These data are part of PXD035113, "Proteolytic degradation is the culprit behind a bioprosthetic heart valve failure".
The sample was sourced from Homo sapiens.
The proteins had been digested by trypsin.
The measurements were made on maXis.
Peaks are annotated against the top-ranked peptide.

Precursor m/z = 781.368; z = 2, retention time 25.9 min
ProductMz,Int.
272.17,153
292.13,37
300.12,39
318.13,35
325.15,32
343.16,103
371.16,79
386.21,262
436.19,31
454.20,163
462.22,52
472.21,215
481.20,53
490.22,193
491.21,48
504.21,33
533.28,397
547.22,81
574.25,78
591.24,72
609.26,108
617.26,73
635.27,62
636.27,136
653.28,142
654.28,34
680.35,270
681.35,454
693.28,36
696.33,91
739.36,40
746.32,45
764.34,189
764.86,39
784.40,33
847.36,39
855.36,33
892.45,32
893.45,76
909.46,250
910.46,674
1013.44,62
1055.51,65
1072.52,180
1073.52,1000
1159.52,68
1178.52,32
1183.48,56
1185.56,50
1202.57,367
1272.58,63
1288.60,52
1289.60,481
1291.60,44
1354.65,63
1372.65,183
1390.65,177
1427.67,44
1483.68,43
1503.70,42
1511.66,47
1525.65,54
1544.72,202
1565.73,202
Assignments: {"272.17": "y2+", "386.21": "y3+", "533.28": "y4+", "680.35": "y5+", "909.46": "y7+", "1072.52": "y8+", "1288.60": "y10+", "490.22": "b5+", "653.28": "b6+", "1055.51": "y8-NH3+", "343.16": "b4-H2O+", "472.21": "b5-H2O+", "635.27": "b6-H2O+", "462.22": "a5+", "300.12": "int. TSE-H2O", "318.13": "int. TSE", "481.20": "int. TSEY"}
Candidate: TATSEYQTFFNPR (secure, 99%)
Modifications: none; Chemical formula: C70H100N18O23; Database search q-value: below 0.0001; From protein: Prothrombin (F2, P00734); Residues: 315-327; Precursor neutral mass: 1560.721 Da; Stretches of unproven order: T1-T3, S4-E5, Q7-T8, P12-R13